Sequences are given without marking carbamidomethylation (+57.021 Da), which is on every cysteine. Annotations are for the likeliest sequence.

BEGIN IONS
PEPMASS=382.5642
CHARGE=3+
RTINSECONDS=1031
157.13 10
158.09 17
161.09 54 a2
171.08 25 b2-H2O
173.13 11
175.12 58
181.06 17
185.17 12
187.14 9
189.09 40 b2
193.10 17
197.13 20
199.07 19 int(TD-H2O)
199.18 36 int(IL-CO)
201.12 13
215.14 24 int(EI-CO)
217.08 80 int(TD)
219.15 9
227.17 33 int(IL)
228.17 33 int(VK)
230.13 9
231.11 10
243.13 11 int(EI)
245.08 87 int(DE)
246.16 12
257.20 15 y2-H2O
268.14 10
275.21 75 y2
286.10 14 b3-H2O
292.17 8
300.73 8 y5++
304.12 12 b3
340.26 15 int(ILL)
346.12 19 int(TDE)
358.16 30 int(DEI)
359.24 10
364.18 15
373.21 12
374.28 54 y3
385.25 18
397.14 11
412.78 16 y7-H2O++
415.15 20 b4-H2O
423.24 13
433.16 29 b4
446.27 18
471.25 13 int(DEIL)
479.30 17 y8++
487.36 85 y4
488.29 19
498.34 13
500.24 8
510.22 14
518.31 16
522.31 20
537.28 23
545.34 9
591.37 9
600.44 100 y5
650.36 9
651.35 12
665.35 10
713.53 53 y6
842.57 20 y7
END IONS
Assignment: STDEILLVKK
Match probability: 99%
Also possible: nothing close
PTMs: none
Calculated mass: 1144.6703 Da
Explained intensity: 68%
Order taken from the database: S1-T2

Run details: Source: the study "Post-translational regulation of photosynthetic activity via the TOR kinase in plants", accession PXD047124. The biological material was derived from Nicotiana benthamiana. The study asks how TOR kinase regulates the chloroplast ppGpp synthase RSH3. Proteomic runs in Nicotiana benthamiana leaves test proximity labelling of proteins by TurboID-LST8 against a TurboID-YFP control (with or without co-expressed RSH3-GFP, 30 min or 2 h biotin). They also map phosphosites on immunoprecipitated RSH3 N-terminal region-GFP after TOR inhibition with AZD-8055 or a mock control. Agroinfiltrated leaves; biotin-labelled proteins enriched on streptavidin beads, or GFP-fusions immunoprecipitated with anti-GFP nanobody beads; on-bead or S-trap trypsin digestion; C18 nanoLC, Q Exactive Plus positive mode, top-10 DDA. Sample conditions: material: leaf; treatment: biotin labelling; extract: streptavidin enrichment of biotinylated proteins. Enzymatic digestion was performed using trypsin. Fragmentation was done with HCD.